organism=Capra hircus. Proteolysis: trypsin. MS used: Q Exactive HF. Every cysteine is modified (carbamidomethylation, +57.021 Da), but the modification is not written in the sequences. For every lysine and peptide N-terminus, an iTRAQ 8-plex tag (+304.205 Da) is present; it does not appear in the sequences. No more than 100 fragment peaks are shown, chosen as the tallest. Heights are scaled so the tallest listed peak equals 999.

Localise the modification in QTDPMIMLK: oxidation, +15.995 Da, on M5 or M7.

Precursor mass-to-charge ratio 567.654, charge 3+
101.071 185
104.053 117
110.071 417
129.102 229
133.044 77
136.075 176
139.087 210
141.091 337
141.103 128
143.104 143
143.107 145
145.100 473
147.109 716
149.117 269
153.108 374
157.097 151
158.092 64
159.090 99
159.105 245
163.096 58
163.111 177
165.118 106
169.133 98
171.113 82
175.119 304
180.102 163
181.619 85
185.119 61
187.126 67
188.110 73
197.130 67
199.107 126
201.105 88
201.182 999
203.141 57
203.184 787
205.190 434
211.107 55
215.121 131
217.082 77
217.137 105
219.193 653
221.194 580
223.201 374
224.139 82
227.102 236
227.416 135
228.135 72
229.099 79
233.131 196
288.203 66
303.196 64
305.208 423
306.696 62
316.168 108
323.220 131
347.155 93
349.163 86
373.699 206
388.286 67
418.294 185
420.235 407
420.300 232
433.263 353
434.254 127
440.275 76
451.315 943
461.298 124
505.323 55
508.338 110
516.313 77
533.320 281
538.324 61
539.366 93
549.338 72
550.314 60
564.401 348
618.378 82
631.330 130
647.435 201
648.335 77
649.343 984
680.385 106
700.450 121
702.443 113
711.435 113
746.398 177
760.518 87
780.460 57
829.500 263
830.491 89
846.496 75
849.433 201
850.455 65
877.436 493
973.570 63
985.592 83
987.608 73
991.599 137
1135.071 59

Site = M7; peptide = QTDPMIM[+15.9949]LK. M7 fits y3 at 711.435 and b5 at 877.436; the alternative, M5, fails to.

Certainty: 99%
Interpreted peaks: imm(Q) = 101.071, imm(M) = 104.053, y1 = 451.315, y2 = 564.401, b3-H2O = 631.330, y3-CH4SO = 647.435, b3 = 649.343, y3 = 711.435, b4 = 746.398, y4-CH4SO = 760.518, b5 = 877.436